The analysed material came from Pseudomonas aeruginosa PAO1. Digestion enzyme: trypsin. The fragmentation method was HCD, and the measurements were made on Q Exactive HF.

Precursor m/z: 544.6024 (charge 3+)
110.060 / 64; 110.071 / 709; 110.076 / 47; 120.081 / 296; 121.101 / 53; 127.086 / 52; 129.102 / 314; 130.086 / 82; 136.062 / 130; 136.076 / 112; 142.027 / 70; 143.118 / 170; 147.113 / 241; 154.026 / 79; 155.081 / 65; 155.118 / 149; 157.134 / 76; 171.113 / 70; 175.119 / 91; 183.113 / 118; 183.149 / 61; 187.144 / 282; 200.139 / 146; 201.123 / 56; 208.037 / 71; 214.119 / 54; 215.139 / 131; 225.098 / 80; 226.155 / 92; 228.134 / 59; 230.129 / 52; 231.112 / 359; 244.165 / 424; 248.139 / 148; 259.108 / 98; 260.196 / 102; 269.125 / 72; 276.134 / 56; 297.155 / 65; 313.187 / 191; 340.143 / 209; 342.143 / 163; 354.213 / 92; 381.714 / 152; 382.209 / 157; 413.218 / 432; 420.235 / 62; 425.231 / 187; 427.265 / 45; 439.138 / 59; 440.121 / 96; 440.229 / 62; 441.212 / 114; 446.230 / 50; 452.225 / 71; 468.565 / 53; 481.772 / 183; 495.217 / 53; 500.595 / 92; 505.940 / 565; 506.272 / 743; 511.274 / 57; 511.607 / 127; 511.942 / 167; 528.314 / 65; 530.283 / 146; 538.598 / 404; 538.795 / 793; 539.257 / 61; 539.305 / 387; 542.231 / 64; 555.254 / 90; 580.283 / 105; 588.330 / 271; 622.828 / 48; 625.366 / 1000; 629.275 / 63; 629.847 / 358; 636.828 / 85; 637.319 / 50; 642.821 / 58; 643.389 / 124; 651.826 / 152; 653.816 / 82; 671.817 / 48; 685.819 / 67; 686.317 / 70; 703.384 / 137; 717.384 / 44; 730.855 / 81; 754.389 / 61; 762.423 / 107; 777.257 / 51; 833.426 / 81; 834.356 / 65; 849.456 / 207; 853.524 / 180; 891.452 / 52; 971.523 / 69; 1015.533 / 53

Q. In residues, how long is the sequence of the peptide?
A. Peptide length = 14 residues.

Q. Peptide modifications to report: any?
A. Yes, the peptide carries phosphorylation on T3.

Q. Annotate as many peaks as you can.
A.
110.07: imm. H
120.08: imm. F
127.09: internal PG-CO
129.10: y1-H2O
130.09: y1-NH3
147.11: y1
155.08: internal PG
183.11: internal LS-H2O
200.14: internal NL-CO
201.12: internal LS
214.12: internal VN
225.10: internal SH
226.16: y2-H2O
228.13: internal NL
244.17: y2
248.14: a2
259.11: b2-NH3
269.13: internal PGN
276.13: b2
313.19: y6++
381.71: y7++
382.21: internal PGNL
425.23: y8++
439.14: b3-H2O
440.12: b3-NH3
452.23: internal NLSH
481.77: y9++
495.22: b8-H2O++
511.94: p-H3PO4+++
528.31: y5
530.28: y10-NH3++
538.60: p-H2O+++
538.80: y10++
588.33: y11++
625.37: y6
629.28: b11-H2O++
629.85: y12-H3PO4++
685.82: b12-H2O++
686.32: b12-H2O++ M+1
703.38: y13-H3PO4++
762.42: y7
849.46: y8

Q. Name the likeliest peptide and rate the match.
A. QFT[Phospho]VNLSHPGNLPK (99%)

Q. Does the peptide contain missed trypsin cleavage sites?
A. No missed sites.